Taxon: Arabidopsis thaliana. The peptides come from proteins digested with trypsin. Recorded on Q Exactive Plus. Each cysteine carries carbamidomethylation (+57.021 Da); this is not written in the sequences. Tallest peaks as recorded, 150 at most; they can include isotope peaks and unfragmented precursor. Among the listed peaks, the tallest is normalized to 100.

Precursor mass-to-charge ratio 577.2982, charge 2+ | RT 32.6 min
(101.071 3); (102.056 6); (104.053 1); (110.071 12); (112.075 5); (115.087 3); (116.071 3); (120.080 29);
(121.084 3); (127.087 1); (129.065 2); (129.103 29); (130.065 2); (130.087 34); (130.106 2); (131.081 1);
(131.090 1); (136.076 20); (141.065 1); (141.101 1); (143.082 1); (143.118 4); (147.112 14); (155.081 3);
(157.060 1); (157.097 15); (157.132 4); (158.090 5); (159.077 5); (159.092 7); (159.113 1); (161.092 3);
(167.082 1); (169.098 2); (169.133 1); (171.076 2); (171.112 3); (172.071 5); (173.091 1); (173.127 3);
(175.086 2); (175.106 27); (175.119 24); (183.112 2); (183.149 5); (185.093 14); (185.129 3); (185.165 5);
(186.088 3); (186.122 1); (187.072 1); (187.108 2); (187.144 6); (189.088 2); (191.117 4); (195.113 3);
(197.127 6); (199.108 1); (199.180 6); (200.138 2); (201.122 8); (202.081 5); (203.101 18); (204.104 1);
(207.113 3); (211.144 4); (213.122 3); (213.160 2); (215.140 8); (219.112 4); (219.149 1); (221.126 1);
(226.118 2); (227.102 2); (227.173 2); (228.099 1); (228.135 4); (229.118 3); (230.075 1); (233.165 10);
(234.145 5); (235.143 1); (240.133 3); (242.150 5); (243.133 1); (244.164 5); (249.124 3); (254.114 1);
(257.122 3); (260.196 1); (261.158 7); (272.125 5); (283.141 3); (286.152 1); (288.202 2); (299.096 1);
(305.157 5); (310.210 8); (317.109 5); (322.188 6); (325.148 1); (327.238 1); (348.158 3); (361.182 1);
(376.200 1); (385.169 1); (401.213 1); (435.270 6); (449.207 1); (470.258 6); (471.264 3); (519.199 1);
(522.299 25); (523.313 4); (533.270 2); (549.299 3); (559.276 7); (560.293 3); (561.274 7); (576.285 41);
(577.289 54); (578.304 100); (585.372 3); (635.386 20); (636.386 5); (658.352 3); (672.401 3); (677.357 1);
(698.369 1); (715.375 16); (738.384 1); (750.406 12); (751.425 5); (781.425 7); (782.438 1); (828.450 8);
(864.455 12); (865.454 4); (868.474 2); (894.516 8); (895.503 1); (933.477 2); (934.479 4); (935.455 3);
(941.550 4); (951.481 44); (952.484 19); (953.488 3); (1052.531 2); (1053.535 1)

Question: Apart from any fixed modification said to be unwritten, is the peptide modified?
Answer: None.

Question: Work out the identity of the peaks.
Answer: 175.119 [y1] | 322.188 [y2] | 435.270 [y3] | 522.299 [y4] | 635.386 [y5] | 750.406 [y6] | 864.455 [y7] | 951.481 [y8] | 1052.531 [y9] | 203.101 [b2] | 519.199 [b5] | 158.090 [y1-NH3] | 305.157 [y2-NH3] | 933.477 [y8-H2O] | 185.093 [b2-H2O] | 272.125 [b3-H2O] | 175.106 [a2] | 577.289 [precursor^2+] | 299.096 [internal SND-H2O] | 317.109 [internal SND] | 120.080 [Imm-F] | 121.084 [Imm-F isotope] | 204.104 [b2 isotope] | 636.386 [y5 isotope] | 865.454 [y7 isotope] | 952.484 [y8 isotope] | 953.488 [y8 2nd isotope] | 1053.535 [y9 isotope]

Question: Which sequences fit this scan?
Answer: TTSNDLSLFR
ID confidence: 99%
Other candidates: n/a

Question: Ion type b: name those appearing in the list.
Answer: b2 and b5.

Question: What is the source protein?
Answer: (thale cress) hypothetical protein (At1g21670, A0A178WNC1), residues 388 to 397.